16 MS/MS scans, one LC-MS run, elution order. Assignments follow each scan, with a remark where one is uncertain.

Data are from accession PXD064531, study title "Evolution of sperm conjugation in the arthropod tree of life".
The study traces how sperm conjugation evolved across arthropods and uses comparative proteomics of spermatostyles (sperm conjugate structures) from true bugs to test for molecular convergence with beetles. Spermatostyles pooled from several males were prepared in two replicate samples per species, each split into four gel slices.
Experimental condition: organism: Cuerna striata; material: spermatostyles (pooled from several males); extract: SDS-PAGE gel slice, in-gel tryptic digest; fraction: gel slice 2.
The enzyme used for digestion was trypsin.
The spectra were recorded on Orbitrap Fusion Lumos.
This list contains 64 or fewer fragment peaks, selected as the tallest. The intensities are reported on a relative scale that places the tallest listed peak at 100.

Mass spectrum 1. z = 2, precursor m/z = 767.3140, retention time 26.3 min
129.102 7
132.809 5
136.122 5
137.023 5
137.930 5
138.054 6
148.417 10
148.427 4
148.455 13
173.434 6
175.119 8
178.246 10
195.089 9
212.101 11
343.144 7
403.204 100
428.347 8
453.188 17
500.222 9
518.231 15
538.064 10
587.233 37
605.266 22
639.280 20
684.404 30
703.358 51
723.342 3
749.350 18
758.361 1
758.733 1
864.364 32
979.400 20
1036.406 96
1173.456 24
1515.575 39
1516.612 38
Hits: {"QTMHGDGAMSN(+0.98)GGNR": "99%"}
Peaks accounted for: 403.204 is y4, 1036.406 is y11, 587.233 is y12^2+, 864.364 is y9, 1173.456 is y12, 605.266 is y6, 979.400 is y10, 518.231 is y5, 212.101 is b2-H2O, 195.089 is internal HG, 175.119 is y1, 343.144 is b3-H2O

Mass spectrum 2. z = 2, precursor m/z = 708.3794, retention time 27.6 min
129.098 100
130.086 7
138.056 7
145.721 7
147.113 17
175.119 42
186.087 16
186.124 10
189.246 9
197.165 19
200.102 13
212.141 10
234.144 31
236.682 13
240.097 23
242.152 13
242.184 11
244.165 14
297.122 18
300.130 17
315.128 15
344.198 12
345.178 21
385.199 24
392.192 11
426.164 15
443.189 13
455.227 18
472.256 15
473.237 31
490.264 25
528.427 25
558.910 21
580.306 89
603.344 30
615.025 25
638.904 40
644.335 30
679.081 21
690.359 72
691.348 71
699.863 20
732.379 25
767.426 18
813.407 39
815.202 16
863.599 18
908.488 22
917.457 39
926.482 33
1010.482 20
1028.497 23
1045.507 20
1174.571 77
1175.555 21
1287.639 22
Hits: unidentified

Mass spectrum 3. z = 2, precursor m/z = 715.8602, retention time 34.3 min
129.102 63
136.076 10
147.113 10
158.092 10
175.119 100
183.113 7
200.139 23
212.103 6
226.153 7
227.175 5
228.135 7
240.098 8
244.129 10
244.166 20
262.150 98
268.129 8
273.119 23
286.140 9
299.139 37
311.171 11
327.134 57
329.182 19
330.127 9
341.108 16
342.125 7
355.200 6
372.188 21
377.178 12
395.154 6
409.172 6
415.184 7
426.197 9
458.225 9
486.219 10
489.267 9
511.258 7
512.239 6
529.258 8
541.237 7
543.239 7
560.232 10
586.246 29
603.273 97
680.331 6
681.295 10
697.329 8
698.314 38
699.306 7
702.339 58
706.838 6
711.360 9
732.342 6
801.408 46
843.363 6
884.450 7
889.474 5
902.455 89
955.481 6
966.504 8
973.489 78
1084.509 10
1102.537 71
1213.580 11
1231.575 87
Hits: no confident match

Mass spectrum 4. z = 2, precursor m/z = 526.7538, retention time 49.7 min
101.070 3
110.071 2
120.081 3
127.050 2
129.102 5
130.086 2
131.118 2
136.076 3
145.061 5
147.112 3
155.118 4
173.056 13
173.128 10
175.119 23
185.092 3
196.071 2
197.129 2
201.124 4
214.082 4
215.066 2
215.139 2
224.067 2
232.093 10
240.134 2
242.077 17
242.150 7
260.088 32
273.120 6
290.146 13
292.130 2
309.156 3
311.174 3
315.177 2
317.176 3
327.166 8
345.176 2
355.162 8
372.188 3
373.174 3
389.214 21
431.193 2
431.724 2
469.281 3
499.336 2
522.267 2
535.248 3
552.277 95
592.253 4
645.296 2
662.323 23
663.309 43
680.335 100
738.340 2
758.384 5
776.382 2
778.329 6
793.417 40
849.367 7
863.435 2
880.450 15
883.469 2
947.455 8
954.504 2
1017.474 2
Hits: {"N(+0.98)GSLQYVDR": "99%"}
Peaks accounted for: 680.335 is y5, 552.277 is y4, 663.309 is y5-NH3, 793.417 is y6, 260.088 is b3, 175.119 is y1, 662.323 is y5-H2O, 389.214 is y3, 242.077 is b3-H2O, 880.450 is y7, 173.056 is b2, 290.146 is y2, 173.128 is internal SL-CO, 232.093 is a3, 355.162 is b4-H2O, 242.150 is internal LQ, 273.120 is y2-NH3, 145.061 is a2, 201.124 is internal SL, 373.174 is b4, 136.076 is immonium Y, 101.070 is immonium Q, 535.248 is y4-NH3, 372.188 is y3-NH3, 345.176 is a4, 292.130 is internal QY, 431.724 is y7-H2O^2+

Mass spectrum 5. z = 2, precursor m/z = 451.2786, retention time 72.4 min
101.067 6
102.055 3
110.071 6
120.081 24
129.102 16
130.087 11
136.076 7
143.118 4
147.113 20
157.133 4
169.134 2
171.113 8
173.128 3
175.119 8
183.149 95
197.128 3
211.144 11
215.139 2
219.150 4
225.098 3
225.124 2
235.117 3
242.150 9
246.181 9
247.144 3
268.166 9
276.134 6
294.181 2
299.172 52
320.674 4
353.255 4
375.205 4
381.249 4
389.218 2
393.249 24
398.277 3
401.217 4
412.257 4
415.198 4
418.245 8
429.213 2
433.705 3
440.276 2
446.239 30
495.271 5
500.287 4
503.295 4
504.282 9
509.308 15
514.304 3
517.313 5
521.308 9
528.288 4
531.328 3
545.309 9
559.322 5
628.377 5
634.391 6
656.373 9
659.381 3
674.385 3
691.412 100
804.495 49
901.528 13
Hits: {"PIGLQFVK": "99%"}
Peaks accounted for: 691.412 is y6, 183.149 is a2, 299.172 is internal GLQ, 804.495 is y7, 446.239 is internal GLQF, 393.249 is y3, 120.081 is immonium F, 147.113 is y1, 129.102 is y1-H2O, 509.308 is b5, 130.087 is y1-NH3, 211.144 is b2, 268.166 is b3, 656.373 is b6, 246.181 is y2, 504.282 is y4-NH3, 521.308 is y4, 242.150 is internal LQ, 171.113 is internal IG, 276.134 is internal QF, 634.391 is y5, 628.377 is a6, 375.205 is internal QFV, 353.255 is a4, 503.295 is y4-H2O, 381.249 is b4, 412.257 is internal IGLQ, 143.118 is internal IG-CO, 219.150 is internal FV-CO, 247.144 is internal FV, 674.385 is y6-NH3, 389.218 is internal LQF

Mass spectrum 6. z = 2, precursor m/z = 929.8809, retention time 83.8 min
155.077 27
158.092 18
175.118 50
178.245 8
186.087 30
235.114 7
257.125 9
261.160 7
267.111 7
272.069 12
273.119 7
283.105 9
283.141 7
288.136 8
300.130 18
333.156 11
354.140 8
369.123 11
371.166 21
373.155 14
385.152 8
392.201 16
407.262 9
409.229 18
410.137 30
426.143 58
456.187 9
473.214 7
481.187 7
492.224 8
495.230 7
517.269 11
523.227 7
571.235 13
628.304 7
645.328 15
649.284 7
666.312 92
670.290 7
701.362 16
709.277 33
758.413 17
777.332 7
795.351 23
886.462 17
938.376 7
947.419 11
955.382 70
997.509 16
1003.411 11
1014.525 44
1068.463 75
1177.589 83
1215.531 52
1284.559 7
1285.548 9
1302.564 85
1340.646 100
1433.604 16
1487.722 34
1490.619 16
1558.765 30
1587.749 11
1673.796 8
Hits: {"C(+57.02)Q(-17.03)PGMSFLC(+57.02)EPC(+57.02)PHR": "75%"}
Peaks accounted for: 666.312 is y5, 1302.564 is y10, 1068.463 is y8, 955.382 is y7, 426.143 is b4, 1215.531 is y9, 175.118 is y1, 795.351 is y6, 409.229 is y3, 158.092 is y1-NH3, 1490.619 is y12, 392.201 is y3-NH3, 1433.604 is y11, 272.069 is b2, 369.123 is b3, 1285.548 is y10-NH3, 649.284 is y5-NH3, 1284.559 is y10-H2O, 777.332 is y6-H2O, 261.160 is internal FL

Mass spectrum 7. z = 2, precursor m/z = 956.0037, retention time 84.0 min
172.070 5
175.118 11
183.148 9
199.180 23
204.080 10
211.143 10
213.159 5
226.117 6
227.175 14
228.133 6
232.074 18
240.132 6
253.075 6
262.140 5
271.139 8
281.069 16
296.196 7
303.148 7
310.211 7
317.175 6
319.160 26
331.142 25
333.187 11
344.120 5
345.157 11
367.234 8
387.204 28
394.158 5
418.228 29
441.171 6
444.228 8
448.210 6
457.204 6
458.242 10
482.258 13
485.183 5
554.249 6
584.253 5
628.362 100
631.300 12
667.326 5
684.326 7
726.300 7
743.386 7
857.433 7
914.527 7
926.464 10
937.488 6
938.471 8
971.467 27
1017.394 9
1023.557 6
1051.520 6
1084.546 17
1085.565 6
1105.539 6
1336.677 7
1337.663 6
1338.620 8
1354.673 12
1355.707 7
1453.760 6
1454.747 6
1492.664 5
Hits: none found

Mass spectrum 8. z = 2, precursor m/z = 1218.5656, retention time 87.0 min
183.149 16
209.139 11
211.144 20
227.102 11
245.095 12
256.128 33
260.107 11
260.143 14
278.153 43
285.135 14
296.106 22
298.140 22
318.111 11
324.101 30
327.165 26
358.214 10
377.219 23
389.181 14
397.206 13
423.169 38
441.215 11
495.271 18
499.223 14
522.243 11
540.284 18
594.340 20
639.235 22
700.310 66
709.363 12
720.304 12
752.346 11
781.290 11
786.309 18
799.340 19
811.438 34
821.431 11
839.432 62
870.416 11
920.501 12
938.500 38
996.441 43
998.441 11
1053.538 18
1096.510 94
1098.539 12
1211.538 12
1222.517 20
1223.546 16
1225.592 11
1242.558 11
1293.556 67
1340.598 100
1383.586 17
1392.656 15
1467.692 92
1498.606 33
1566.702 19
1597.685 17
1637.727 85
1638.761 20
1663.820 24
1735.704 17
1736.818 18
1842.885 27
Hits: {"VSSAPIFHVN(+0.98)GDDPEAVC(+57.02)YVMK": "99%"}
Peaks accounted for: 1340.598 is b13, 1096.510 is y9, 1637.727 is b16, 700.310 is y5, 839.432 is b8, 278.153 is y2, 423.169 is internal VC(+57.02)Y, 938.500 is b9, 811.438 is a8, 256.128 is b3-H2O, 1498.606 is y13, 324.101 is internal C(+57.02)Y, 327.165 is b4-H2O, 377.219 is y3, 298.140 is internal PEA, 296.106 is internal C(+57.02)Y-CO, 211.144 is internal PI, 594.340 is internal PIFHV, 799.340 is y14^2+, 1566.702 is b15, 540.284 is y4, 1053.538 is b10, 1736.818 is b17, 495.271 is internal PIFH, 1597.685 is y14, 1383.586 is y12, 183.149 is internal PI-CO, 285.135 is internal FH, 260.143 is y2-H2O, 397.206 is internal PEAV, 1211.538 is y10, 920.501 is b9-H2O, 709.363 is internal PIFHVN(+0.98), 260.107 is internal VC(+57.02), 1225.592 is b12, 227.102 is internal PE, 821.431 is b8-H2O, 870.416 is y7

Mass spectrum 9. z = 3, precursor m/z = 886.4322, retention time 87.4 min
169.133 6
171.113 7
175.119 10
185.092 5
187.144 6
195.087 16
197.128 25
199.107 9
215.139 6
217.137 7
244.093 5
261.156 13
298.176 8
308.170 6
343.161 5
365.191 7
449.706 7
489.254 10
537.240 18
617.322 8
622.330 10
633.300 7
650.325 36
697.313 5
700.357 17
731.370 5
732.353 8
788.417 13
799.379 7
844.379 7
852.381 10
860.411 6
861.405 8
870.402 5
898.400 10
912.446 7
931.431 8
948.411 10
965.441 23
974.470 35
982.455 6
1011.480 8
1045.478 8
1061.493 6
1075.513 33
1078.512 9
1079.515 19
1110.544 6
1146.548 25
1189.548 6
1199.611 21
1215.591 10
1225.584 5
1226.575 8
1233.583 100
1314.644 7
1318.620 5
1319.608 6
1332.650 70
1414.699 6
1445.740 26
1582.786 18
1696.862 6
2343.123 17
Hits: {"GHLDNISN(+0.98)NLFLTATNAENNELNK": "70%"}
Peaks accounted for: 650.325 is b6, 1146.548 is y10, 1079.515 is b10, 537.240 is b5, 195.087 is b2, 261.156 is y2, 948.411 is b9-H2O, 852.381 is b8, 622.330 is a6, 1226.575 is b11, 617.322 is y5, 1045.478 is y9, 931.431 is y8, 633.300 is b6-NH3, 308.170 is b3, 1414.699 is y13-NH3, 1061.493 is b10-H2O, 860.411 is y7, 343.161 is internal LDN, 1318.620 is y12, 731.370 is y6

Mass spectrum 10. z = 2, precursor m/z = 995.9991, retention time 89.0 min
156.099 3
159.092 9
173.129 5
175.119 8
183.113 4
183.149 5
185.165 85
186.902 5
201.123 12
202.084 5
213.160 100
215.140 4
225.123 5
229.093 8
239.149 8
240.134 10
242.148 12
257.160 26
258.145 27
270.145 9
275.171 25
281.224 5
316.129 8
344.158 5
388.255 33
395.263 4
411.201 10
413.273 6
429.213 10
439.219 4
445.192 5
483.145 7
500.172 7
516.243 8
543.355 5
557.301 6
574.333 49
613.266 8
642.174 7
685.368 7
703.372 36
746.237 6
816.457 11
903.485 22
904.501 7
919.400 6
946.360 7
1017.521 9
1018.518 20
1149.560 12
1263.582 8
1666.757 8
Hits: {"IVISSNNNMN(+0.98)SIEWLQK": "99%"}
Peaks accounted for: 213.160 is b2, 185.165 is a2, 574.333 is y4, 703.372 is y5, 388.255 is y3, 258.145 is y2-NH3, 257.160 is y2-H2O, 275.171 is y2, 903.485 is y7, 1018.518 is y8, 201.123 is internal IS, 1149.560 is y9, 242.148 is internal LQ, 816.457 is y6, 429.213 is internal IEW, 411.201 is internal IEW-H2O, 159.092 is immonium W, 229.093 is internal NN, 516.243 is internal SIEW, 316.129 is internal EW, 685.368 is y5-H2O, 413.273 is b4, 557.301 is y4-NH3, 173.129 is internal IS-CO, 445.192 is internal N(+0.98)SIE, 202.084 is internal SN, 183.113 is internal IS-H2O, 395.263 is b4-H2O

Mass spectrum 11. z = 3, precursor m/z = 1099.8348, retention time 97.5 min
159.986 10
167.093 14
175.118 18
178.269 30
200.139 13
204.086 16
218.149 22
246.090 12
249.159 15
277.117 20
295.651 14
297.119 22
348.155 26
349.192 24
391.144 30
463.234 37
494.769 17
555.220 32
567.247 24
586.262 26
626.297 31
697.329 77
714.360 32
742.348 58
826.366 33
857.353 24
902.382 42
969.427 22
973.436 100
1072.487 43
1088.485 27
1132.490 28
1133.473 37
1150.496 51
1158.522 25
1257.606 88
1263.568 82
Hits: {"YLGHDGVC(+57.02)FTLYGDGAANQGQVFEAYNMAK with an M+1 precursor": "90%"}
Peaks accounted for: 973.436 is y8, 1257.606 is y11, 1263.568 is b11, 697.329 is y6, 742.348 is b7, 1150.496 is b10, 902.382 is b8, 463.234 is y4, 826.366 is y7, 714.360 is a7, 626.297 is y5, 1132.490 is b10-H2O, 586.262 is b5, 348.155 is internal FEA, 349.192 is y3, 218.149 is y2, 277.117 is internal FE, 249.159 is a2, 200.139 is y2-H2O, 246.090 is internal NM

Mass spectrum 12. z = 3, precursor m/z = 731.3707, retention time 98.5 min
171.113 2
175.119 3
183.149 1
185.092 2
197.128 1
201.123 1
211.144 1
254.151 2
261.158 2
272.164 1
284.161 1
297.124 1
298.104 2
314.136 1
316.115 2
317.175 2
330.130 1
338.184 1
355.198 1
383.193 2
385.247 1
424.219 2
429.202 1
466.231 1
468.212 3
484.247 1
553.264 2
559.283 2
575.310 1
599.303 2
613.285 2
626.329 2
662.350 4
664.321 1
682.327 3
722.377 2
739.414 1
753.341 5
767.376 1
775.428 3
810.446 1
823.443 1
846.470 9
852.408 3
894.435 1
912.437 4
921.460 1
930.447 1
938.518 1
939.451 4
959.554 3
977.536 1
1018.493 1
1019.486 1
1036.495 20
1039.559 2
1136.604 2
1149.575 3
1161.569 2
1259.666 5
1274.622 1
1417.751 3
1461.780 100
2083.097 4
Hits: no confident match

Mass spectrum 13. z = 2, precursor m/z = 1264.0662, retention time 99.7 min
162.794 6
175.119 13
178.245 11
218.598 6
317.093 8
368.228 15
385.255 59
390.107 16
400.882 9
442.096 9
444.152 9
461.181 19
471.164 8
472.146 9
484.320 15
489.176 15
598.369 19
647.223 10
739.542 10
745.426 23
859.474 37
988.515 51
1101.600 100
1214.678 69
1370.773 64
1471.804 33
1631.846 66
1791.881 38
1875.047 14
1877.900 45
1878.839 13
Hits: {"C(+57.02)GN(+0.98)GVC(+57.02)SC(+57.02)C(+57.02)TGVILENFNVPIR": "90%"}
Peaks accounted for: 1101.600 is y9, 1214.678 is y10, 1631.846 is y14, 1370.773 is y12, 385.255 is y3, 988.515 is y8, 1791.881 is y15, 859.474 is y7, 1471.804 is y13, 745.426 is y6, 598.369 is y5, 461.181 is a5, 390.107 is b4, 489.176 is b5, 484.320 is y4, 368.228 is y3-NH3, 175.119 is y1, 472.146 is b5-NH3, 471.164 is b5-H2O

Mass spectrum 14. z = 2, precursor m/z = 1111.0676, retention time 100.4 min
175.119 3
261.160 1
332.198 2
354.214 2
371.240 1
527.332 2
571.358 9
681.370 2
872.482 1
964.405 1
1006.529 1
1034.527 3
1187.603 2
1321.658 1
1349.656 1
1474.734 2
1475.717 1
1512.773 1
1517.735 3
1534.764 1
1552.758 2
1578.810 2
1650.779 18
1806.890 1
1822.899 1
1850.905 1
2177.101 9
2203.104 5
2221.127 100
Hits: {"IFAAANVPVEWESVDVTPVR plus a sodium ion in place of a proton (+21.982 Da), site not determined": "40%"}
Peaks accounted for: 2221.127 is precursor, 1650.779 is b15, 571.358 is y5, 1517.735 is b14-H2O, 1034.527 is b10, 175.119 is y1, 354.214 is y3-NH3, 1187.603 is y10, 332.198 is b3, 1006.529 is a10, 1349.656 is b12, 872.482 is y8, 371.240 is y3, 261.160 is b2, 1822.899 is a17, 1534.764 is y13, 1321.658 is a12, 1850.905 is b17

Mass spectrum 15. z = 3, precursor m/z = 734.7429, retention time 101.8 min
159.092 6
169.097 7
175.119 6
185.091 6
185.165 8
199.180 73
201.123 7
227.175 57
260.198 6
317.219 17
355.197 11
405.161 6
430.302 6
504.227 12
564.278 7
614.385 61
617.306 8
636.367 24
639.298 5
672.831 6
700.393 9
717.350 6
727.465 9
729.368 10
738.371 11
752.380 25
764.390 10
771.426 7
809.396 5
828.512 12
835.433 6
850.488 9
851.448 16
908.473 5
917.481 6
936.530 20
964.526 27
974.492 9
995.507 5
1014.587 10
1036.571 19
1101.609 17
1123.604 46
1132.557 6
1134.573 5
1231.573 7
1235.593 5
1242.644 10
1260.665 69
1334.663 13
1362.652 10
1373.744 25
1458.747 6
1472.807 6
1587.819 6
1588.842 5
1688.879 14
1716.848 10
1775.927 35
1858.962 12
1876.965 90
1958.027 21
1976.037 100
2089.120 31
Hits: {"ILVTSTDVIHSWTIPSIGIK and a sodium ion in place of a proton (+21.982 Da), position not fixed by the fragments": "90%"}
Peaks accounted for: 1976.037 is y18, 1876.965 is y17, 199.180 is a2, 614.385 is y6, 227.175 is b2, 1775.927 is y16, 2089.120 is y19, 964.526 is b9, 752.380 is b7, 1958.027 is y18-H2O, 936.530 is a9, 1036.571 is y19-NH3^2+, 317.219 is y3, 1101.609 is b10, 851.448 is b8, 1688.879 is y15, 1858.962 is y17-H2O, 828.512 is y8, 355.197 is internal PSIG, 738.371 is b13^2+, 729.368 is b13-H2O^2+, 1014.587 is y9, 727.465 is y7, 201.123 is internal VT, 159.092 is immonium W, 430.302 is y4, 260.198 is y2, 185.091 is internal PS, 1588.842 is b14

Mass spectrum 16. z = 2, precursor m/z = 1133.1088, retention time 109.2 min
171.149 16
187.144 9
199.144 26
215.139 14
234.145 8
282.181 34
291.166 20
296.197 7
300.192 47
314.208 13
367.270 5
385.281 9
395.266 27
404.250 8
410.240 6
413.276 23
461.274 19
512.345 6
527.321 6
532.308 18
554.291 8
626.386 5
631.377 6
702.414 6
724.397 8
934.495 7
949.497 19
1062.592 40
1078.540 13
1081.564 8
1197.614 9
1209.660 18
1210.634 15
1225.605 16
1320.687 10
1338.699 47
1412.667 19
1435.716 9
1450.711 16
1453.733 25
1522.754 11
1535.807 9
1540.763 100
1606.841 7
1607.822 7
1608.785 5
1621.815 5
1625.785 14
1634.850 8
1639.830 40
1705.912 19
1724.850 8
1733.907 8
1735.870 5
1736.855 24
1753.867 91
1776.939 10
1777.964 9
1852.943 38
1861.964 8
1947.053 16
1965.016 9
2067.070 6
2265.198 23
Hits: {"VVTLVNVSDEFPQIAVAGLGSK plus a sodium ion in place of a proton (+21.982 Da), site not determined": "90%"}
Peaks accounted for: 1540.763 is y15, 1753.867 is y17, 300.192 is b3, 1338.699 is y13, 1639.830 is y16, 1852.943 is y18, 282.181 is b3-H2O, 395.266 is b4-H2O, 199.144 is b2, 1453.733 is y14, 1736.855 is y17-NH3, 2265.198 is precursor, 413.276 is b4, 291.166 is y3, 1705.912 is a16, 461.274 is y5, 532.308 is y6, 1225.605 is b11, 1450.711 is b13, 171.149 is a2, 215.139 is internal TL, 314.208 is internal VTL, 1078.540 is b10, 1522.754 is y15-H2O, 1320.687 is y13-H2O, 1435.716 is y14-H2O, 385.281 is a4, 1197.614 is a11, 187.144 is internal TL-CO, 1634.850 is b15, 404.250 is y4, 1733.907 is b16, 1861.964 is b18, 234.145 is y2, 296.197 is internal VTL-H2O, 1606.841 is a15, 512.345 is b5, 2067.070 is y20, 702.414 is y8, 631.377 is y7, 410.240 is internal PQIA, 626.386 is b6, 1621.815 is y16-H2O, 1735.870 is y17-H2O